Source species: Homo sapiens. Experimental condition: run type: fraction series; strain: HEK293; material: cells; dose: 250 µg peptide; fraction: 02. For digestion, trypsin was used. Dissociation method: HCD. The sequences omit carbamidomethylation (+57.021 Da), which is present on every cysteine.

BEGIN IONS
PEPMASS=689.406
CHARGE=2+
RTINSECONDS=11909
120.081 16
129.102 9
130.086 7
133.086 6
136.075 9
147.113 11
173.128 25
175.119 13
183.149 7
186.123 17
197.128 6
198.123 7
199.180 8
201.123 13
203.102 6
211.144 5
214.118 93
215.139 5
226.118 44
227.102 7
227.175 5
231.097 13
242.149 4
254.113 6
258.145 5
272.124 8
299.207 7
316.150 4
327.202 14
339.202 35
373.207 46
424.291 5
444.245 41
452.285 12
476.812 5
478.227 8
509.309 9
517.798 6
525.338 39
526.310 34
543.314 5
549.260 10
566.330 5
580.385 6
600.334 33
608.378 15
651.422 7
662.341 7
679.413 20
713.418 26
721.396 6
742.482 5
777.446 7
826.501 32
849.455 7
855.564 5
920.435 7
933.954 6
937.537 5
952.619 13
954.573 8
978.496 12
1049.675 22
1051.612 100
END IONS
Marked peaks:
  147.11 y1 +K
  373.21 y3 +PE
  444.25 y4 +A
  543.31 y5 +V
  600.33 y6 +G
  713.42 y7 +L
  826.50 y8 +L
  1051.61 y10 +PQ
  526.31 y10 2+
  214.12 b2 +(+43.01)-GL
  327.20 b3 +L
  129.10 y1-H2O
  130.09 y1-NH3
  258.15 y2-H2O
  937.54 y9-NH3
  517.80 y10-NH3 2+
  186.12 a2
  299.21 a3
  183.15 internal LP-CO
  198.12 internal PQ-CO
  199.18 internal LL-CO
  211.14 internal LP
  226.12 internal PQ
  227.10 internal PE
  227.18 internal LL
  242.15 internal QL
  339.20 internal LPQ
  452.29 internal LLPQ
  509.31 internal PQLLG
  608.38 internal PQLLGV
Proposed peptide: (+43.01)-GLLPQLLGVAPEK
Certainty: more likely than not
Next best: (+43.01)-GLIPQLIGVAPEK [less likely]
Neutral mass: 1376.797 Da